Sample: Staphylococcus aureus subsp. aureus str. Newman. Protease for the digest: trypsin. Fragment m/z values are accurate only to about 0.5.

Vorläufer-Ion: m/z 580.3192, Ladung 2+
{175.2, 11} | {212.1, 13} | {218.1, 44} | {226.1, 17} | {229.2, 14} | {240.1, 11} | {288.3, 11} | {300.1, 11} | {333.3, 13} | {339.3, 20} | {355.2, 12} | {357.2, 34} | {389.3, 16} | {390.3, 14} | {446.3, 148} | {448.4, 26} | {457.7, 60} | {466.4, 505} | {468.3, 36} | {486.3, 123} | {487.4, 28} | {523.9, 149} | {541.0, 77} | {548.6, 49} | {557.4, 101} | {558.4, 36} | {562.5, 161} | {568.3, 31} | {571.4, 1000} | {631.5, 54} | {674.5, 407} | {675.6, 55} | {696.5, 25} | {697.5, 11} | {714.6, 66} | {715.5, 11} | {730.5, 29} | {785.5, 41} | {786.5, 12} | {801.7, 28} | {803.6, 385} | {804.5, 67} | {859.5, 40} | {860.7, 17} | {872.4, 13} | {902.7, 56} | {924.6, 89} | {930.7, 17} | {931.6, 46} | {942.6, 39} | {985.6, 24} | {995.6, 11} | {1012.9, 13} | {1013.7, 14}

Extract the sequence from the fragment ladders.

The precursor's neutral mass is 1158.624 Da, given m/z 580.3192 and charge 2+.

Series: y; read from: C-terminus; start: water plus a proton (19.018):
y1 175.2: +156.2 = R
y2 288.3: +113.1 = L/I
y3 389.3: +101.0 = T
y4 446.3: +57.0 = G
y6 674.5: +228.2 = a gap, perhaps D + L/I, or E + V, or M + P, or N + N
y7 803.6: +129.1 = E
y8 931.6: +128.0 = K/Q
MH+ exceeds the last y ion by 228.0, corresponding to a gap, perhaps D + L/I, or E + V, or M + P, or N + N

Series: b; read from: N-terminus; start: a proton (1.007):
b ion 357.2: +356.2 = a gap (residues unknown)
b ion 486.3: +129.1 = E
b ion 714.6: +228.3 = a gap, perhaps D + L/I, or E + V, or M + P, or N + N
b ion 985.6: +271.0 = a gap, perhaps D + R
Between the last b ion and the whole peptide (MH+ - H2O): 156.0 = R

That gives (228.0 Da)(K/Q)E(228.3 Da)GTLR; these steps do not settle the rest. Read L as L or I.

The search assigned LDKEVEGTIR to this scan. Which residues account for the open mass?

LD weighs 228.111, for the gap of 228.0.
VE weighs 228.111, for the gap of 228.3.
Total: 1158.624 Da calculated, 1158.624 Da from the precursor.

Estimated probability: 0.99
Identified fragments: 571.4 prec-H2O²⁺ | 466.4 y8²⁺ | 674.5 y6 | 803.6 y7 | 523.9 y9²⁺ | 446.3 y4 | 486.3 b4 | 557.4 y5-H2O or a5 | 804.5 y7 iso1 | 714.6 b6 | 675.6 y6 iso1 | 931.6 y8 | 785.5 y7-H2O | 468.3 b4-H2O | 357.2 b3 | 568.3 b5-NH3 | 487.4 b4 iso1 | 696.5 b6-H2O | 985.6 b9 | 339.3 b3-H2O | 389.3 y3 | 288.3 y2 | 175.2 y1 | 715.5 b6 iso1